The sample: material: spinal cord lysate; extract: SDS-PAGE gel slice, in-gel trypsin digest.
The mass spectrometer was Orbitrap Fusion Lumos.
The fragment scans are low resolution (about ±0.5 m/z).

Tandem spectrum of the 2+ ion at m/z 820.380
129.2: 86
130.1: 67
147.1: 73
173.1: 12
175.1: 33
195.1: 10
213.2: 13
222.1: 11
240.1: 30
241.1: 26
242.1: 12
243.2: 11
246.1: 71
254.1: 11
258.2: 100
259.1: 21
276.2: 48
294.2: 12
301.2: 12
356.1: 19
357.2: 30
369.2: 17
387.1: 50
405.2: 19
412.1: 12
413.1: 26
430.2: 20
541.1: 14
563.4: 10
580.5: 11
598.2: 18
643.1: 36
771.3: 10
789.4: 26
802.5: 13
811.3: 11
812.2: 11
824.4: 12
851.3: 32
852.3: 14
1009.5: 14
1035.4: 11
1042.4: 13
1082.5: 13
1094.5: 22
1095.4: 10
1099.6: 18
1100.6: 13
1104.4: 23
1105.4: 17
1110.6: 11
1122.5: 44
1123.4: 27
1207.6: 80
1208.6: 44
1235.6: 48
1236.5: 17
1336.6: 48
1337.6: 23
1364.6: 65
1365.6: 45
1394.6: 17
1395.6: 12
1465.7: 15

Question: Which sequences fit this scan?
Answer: [Gln->pyro-Glu]-QEDGQGPRPSSIEEK 99%

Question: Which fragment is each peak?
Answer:
129.2	y1-18
147.1	y1
213.2	a2
241.1	b2
258.2	y2-18
276.2	y2
356.1	b3
405.2	y3
413.1	b4
541.1	b5
598.2	b6
643.1	y12^2+
789.4	y7
811.3	prec-18^2+
851.3	b8
852.3	b8 iso1
1035.4	b10
1042.4	y9
1082.5	y10-17
1094.5	a11
1099.6	y10
1100.6	y10 iso1
1104.4	b11-18
1122.5	b11
1123.4	b11 iso1
1235.6	b12
1236.5	b12 iso1
1364.6	b13
1365.6	b13 iso1
1465.7	a14

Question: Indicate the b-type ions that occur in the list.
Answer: b2, b3, b4, b5, b6, b8, b10, b11, b12 and b13.

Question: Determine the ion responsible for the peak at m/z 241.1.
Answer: mz=241.1; ion=b2; description=the first 2 residues (QE), charge 1+